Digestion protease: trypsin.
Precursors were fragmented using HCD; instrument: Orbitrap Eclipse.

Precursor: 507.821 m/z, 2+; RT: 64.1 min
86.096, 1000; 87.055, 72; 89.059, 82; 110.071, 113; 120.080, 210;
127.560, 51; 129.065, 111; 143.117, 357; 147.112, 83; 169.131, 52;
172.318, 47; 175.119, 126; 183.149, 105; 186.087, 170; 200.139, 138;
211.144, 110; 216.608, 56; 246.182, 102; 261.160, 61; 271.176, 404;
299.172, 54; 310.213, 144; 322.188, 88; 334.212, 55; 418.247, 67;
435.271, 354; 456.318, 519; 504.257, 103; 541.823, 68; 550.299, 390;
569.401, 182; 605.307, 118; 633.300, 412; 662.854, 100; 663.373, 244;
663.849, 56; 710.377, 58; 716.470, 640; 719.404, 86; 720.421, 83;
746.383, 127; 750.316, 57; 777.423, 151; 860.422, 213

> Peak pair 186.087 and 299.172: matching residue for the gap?
Gap of 113.085 observed, consistent with residue mass 113.084 for leucine or isoleucine (L/I).

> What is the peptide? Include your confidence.
AGGIFLPLVK (confidence 99%)

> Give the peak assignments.
147.112 is y1 | 246.182 is y2 | 456.318 is y4 | 569.401 is y5 | 716.470 is y6 | 129.065 is b2 | 186.087 is b3 | 299.172 is b4 | 435.271 is y8-NH3++ | 271.176 is a4 | 183.149 is int LP-CO | 211.144 is int LP | 261.160 is int IF | 310.213 is int PLV | 86.096 is Imm-L/I | 120.080 is Imm-F
Probably mixed in: ARFEELNIDLFR/3 at m/z 508.27, with 175.119 is y1 | 322.188 is y2 | 504.257 is b4 | 550.299 is y4 | 633.300 is b5 | 746.383 is b6 | 777.423 is y6 | 860.422 is b7